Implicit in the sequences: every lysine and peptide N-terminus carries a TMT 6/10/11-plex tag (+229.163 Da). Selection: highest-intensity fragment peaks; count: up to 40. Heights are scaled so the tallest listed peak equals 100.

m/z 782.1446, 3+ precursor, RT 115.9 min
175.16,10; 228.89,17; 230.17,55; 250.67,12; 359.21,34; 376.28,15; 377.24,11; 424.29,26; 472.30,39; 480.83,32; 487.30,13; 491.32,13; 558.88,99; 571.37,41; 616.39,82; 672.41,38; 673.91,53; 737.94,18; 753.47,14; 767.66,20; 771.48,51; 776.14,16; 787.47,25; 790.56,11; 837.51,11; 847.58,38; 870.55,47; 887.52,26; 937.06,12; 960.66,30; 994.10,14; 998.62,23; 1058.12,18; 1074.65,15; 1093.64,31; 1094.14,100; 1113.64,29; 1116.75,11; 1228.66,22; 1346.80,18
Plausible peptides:
1. ELVTVVQN[Deamidated]DGVLGGKK (firm, 99%)
Formula: C96[13C]12H185N22[15N]3O31
Calculated monoisotopic mass: 2343.3982 Da
Matched intensity: 76%
Backbone bonds with an ion: 13 of 15
Protein match: Pyruvate kinase (pyk, A0A7Y7UHL5)
Position in protein: 144-159
Observed mass: 2343.412 Da
Marked peaks:
- 376.28: y1
- 790.56: y3
- 847.58: y4
- 424.29: y4 2+
- 960.66: y5
- 480.83: y5 2+
- 1116.75: y7
- 558.88: y7 2+
- 616.39: y8 2+
- 1346.80: y9
- 673.91: y9 2+
- 737.94: y10 2+
- 787.47: y11 2+
- 887.52: y13 2+
- 937.06: y14 2+
- 359.21: b1
- 472.30: b2
- 571.37: b3
- 672.41: b4
- 771.48: b5
- 870.55: b6
- 998.62: b7
- 1113.64: b8
- 1228.66: b9
- 753.47: b5-H2O
- 776.14: prec-H2O 3+
- 230.17: tag ion

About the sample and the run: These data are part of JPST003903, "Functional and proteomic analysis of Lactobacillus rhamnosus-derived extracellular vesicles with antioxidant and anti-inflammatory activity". The sample was sourced from Lacticaseibacillus rhamnosus. The enzyme used for digestion was trypsin. Fragmentation by HCD.